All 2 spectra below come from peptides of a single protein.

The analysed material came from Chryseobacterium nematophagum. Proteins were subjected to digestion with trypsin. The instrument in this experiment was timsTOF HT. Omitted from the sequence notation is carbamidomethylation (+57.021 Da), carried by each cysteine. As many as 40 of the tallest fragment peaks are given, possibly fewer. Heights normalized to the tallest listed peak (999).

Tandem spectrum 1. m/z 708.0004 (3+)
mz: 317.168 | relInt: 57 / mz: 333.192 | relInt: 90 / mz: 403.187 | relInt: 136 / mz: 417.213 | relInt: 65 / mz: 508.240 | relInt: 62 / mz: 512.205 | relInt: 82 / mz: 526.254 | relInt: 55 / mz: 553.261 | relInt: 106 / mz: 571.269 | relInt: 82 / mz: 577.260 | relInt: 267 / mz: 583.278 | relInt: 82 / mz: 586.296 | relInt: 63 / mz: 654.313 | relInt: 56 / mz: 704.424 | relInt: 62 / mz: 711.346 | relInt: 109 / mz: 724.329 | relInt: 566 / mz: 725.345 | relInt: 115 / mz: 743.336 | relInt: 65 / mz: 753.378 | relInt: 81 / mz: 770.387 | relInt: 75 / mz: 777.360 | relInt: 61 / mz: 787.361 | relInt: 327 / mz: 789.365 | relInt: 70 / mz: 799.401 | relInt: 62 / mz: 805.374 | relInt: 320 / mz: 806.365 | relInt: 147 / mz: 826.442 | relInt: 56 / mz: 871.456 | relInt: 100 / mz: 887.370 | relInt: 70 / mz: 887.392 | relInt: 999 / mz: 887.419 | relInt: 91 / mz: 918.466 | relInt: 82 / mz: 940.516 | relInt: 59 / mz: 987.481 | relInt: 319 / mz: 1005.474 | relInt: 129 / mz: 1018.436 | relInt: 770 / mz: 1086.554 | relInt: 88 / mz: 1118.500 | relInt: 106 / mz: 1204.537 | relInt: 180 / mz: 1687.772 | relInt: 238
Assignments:
333.19	y2
417.21	b4-H2O
571.27	internal PDTGIS
577.26	y4
724.33	y5
787.36	b8-H2O
805.37	b8
887.39	y6
918.47	b9
987.48	b10-H2O
1018.44	y7
1086.55	b11-H2O
1204.54	y9
1687.77	y14
Interpretation: FSVTPDTGISVMYFDEWK - almost certain

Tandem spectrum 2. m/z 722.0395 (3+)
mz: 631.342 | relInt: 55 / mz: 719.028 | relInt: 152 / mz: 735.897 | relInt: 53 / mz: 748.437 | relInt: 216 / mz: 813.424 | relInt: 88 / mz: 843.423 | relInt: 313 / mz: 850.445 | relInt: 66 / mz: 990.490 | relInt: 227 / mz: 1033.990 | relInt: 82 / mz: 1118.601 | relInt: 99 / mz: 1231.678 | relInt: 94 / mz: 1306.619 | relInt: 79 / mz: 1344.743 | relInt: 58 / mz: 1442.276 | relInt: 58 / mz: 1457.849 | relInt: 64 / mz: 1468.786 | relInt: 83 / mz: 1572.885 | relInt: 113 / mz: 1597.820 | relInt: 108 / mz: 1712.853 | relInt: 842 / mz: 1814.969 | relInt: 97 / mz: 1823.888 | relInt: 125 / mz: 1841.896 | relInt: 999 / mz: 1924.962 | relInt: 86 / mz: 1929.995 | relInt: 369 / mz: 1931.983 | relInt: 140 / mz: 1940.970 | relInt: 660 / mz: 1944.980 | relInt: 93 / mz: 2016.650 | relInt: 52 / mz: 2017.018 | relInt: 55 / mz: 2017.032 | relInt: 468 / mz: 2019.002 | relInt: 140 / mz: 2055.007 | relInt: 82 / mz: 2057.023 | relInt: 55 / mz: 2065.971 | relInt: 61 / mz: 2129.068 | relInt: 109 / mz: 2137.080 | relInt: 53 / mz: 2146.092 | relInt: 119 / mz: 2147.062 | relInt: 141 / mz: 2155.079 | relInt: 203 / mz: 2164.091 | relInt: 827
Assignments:
631.34	y6
843.42	y8
990.49	y9
1118.60	y10
1231.68	y11
1344.74	y12
1457.85	y13
1814.97	y16
1930.00	y17
2017.02	y18
2164.09	p
Interpretation: FSDNENLIIKFPDAEGNIK - almost certain

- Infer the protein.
  T9SS C-terminal target domain-containing protein (D1632_16740, A0A3M7L8S5).

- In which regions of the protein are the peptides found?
  FSDNENLIIKFPDAEGNIK (68-86), FSVTPDTGISVMYFDEWK (124-141).

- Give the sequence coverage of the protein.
  37 of 732 residues (5%).